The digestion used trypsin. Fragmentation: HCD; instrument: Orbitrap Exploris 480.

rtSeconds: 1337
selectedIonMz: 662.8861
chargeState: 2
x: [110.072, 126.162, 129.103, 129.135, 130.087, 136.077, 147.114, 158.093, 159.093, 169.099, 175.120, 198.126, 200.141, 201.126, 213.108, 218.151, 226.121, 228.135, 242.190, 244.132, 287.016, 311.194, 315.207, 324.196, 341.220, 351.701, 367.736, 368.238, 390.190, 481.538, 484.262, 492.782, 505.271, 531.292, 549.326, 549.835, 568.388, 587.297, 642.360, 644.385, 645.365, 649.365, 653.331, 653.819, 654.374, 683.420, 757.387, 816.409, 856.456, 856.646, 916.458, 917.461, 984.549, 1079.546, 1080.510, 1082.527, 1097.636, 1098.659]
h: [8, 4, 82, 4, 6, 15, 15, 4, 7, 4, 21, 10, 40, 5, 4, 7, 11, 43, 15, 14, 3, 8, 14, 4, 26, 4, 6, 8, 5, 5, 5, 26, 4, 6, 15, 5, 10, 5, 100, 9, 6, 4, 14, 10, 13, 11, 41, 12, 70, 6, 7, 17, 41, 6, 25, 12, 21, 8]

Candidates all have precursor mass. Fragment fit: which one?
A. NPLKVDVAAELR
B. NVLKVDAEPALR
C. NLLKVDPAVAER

C, i.e. NLLKVDPAVAER. Tally of matched b and y ions: 1 for A, 1 for B and 12 for C.

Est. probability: 0.99
Ion assignments: 158.09: y1-NH3; 169.10: int PA; 175.12: y1; 200.14: a2; 228.14: b2; 242.19: int LK; 324.20: b3-NH3; 341.22: b3; 484.26: y9-NH3 2+; 492.78: y9 2+; 549.33: y10 2+; 568.39: b5; 642.36: y6; 654.37: precursor-NH3 2+; 683.42: b6; 757.39: y7; 856.46: y8; 984.55: y9; 1097.64: y10